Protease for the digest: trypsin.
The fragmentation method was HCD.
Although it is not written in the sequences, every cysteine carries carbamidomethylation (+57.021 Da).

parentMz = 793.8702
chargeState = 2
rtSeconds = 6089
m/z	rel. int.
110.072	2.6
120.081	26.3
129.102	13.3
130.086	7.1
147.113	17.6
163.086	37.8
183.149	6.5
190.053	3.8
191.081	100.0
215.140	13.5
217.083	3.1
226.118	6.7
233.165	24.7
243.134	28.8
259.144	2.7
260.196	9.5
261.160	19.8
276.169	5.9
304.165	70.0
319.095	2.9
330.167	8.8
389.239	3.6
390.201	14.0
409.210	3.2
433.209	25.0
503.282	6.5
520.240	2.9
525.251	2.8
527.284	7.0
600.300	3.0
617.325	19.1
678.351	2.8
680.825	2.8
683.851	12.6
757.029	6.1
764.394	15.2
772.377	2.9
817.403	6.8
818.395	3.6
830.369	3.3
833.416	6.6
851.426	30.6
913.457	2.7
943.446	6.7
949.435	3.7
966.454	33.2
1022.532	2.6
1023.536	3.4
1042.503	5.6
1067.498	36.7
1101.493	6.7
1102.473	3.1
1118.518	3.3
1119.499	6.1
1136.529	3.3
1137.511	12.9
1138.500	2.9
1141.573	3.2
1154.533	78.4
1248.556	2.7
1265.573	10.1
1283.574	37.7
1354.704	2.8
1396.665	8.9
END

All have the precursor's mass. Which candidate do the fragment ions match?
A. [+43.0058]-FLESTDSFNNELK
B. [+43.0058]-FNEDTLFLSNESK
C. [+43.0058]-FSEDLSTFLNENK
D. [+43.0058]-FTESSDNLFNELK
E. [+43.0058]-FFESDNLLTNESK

Selected: A, [+43.0058]-FLESTDSFNNELK. For the b and y ions, the match counts are 16 for A, 3 for B, 7 for C, 6 for D and 3 for E.

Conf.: 99%
Assigned peaks: 120.081 = imm(F), 129.102 = y1-H2O, 130.086 = y1-NH3, 147.113 = y1, 163.086 = a1, 191.081 = b1, 215.140 = internal-LE-CO, 217.083 = internal-ES, 243.134 = internal-LE, 260.196 = y2, 276.169 = a2, 304.165 = b2, 330.167 = internal-LES, 389.239 = y3, 433.209 = b3, 503.282 = y4, 520.240 = b4, 525.251 = y9-H2O++, 600.300 = y5-NH3, 617.325 = y5, 764.394 = y6, 833.416 = y7-H2O, 851.426 = y7, 966.454 = y8, 1067.498 = y9, 1136.529 = y10-H2O, 1137.511 = y10-NH3, 1154.533 = y10, 1265.573 = y11-H2O, 1283.574 = y11, 1396.665 = y12